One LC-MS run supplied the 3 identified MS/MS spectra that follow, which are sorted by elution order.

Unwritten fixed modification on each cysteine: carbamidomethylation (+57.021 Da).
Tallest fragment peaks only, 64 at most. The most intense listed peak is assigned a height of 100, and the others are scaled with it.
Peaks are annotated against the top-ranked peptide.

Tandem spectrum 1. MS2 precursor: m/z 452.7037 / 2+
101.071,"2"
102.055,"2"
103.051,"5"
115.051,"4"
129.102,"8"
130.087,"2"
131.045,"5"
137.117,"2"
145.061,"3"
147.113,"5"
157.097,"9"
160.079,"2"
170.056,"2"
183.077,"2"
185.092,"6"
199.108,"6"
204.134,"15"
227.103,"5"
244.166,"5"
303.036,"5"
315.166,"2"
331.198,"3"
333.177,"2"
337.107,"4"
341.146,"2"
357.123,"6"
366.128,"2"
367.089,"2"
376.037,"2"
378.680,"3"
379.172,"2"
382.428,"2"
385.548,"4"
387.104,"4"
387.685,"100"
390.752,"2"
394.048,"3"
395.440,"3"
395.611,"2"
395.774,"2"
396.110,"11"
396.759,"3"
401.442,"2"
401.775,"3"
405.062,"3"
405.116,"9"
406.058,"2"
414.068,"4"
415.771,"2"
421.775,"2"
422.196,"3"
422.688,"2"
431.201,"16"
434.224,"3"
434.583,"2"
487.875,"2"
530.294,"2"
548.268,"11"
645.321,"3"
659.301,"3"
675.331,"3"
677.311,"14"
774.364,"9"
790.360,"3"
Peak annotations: 387.685 -> y7^2, 204.134 -> y2, 677.311 -> y6, 548.268 -> y5, 774.364 -> y7, 129.102 -> y1-H2O, 199.108 -> internal-PE-CO, 131.045 -> b1, 227.103 -> internal-PE, 147.113 -> y1, 103.051 -> a1, 378.680 -> y7-H2O^2, 434.224 -> y4, 659.301 -> y6-H2O, 102.055 -> Imm-E, 341.146 -> internal-PEN, 315.166 -> y3-H2O, 130.087 -> y1-NH3, 379.172 -> y7-NH3^2, 333.177 -> y3
Call: [+43.0058]-SPENTEGK (99%)
Precursor neutral mass: 903.393 Da | Order not fixed by the main ion series: none

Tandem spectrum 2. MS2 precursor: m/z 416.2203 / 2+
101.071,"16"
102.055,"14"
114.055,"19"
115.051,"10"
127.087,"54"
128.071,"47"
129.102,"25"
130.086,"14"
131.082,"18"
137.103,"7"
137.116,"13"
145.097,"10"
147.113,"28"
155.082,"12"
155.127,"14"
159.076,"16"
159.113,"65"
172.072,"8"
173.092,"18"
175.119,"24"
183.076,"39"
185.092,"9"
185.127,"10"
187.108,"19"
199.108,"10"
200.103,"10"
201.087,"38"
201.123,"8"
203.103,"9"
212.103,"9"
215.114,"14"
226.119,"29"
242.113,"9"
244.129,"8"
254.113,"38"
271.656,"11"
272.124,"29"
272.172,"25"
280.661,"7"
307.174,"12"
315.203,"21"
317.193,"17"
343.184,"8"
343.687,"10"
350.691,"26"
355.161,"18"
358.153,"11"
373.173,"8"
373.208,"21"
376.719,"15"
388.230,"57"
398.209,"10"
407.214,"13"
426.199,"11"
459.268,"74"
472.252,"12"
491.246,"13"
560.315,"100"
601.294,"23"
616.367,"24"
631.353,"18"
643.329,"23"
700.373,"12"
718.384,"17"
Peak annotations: 560.315 -> y6, 459.268 -> y5, 388.230 -> y4, 183.076 -> b2-H2O, 254.113 -> b3-H2O, 201.087 -> b2, 272.124 -> b3, 350.691 -> y8-H2O^2, 175.119 -> y1, 114.055 -> b1, 631.353 -> y7, 173.092 -> a2, 355.161 -> b4-H2O, 131.082 -> internal-SA-CO, 317.193 -> y3, 718.384 -> y8, 159.076 -> internal-SA, 407.214 -> precursor-H2O^2, 307.174 -> y7-H2O^2, 700.373 -> y8-H2O, 271.656 -> y6-H2O^2, 426.199 -> b5-H2O, 373.173 -> b4, 244.129 -> a3, 280.661 -> y6^2
Call: [+42.0106]-ASATAAAAR (99%)
Precursor neutral mass: 830.426 Da | Order not fixed by the main ion series: none

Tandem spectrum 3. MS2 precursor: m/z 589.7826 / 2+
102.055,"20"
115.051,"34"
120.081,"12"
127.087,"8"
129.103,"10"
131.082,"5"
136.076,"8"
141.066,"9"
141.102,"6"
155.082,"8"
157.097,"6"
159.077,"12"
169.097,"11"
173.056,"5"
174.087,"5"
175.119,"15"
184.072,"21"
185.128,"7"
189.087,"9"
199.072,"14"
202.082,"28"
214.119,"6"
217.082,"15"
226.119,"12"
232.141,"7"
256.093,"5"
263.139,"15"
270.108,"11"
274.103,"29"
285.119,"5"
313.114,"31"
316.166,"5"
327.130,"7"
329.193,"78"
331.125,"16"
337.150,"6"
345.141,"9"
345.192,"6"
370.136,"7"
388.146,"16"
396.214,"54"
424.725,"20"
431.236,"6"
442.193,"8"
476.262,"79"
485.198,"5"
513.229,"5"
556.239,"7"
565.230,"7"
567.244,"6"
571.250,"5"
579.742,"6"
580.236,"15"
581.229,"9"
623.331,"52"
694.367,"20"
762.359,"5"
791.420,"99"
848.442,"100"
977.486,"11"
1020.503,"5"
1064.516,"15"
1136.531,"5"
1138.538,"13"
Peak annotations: 848.442 -> y8, 791.420 -> y7, 476.262 -> y4, 329.193 -> y3, 396.214 -> y7^2, 623.331 -> y5, 115.051 -> b1, 313.114 -> b3-H2O, 274.103 -> internal-SEG, 202.082 -> b2, 184.072 -> b2-H2O, 102.055 -> Imm-E, 424.725 -> y8^2, 694.367 -> y6, 388.146 -> b4, 331.125 -> b3, 1064.516 -> y10, 217.082 -> internal-SE, 175.119 -> y1, 199.072 -> internal-SE-H2O, 120.081 -> Imm-F, 226.119 -> internal-GPA, 977.486 -> y9, 169.097 -> internal-PA, 189.087 -> internal-SE-CO, 155.082 -> internal-GP, 127.087 -> internal-GP-CO, 556.239 -> b6, 232.141 -> y2, 370.136 -> b4-H2O, 141.102 -> internal-PA-CO, 485.198 -> b5, 174.087 -> a2, 316.166 -> internal-PAF, 256.093 -> internal-SEG-H2O
Call: [+43.0058]-ASEGPAFFPGR (99%)
Precursor neutral mass: 1177.551 Da | Order not fixed by the main ion series: none

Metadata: Taxonomy: Homo sapiens. Experimental condition: material: cells; strain: 143B.TK- and its rho0 derivative (mixed); method: SILAC labelling, Q Exactive; silac mix: rho0 cells versus parental 143B.TK- cells. The enzyme used for digestion was trypsin. For these spectra the fragmentation method was HCD.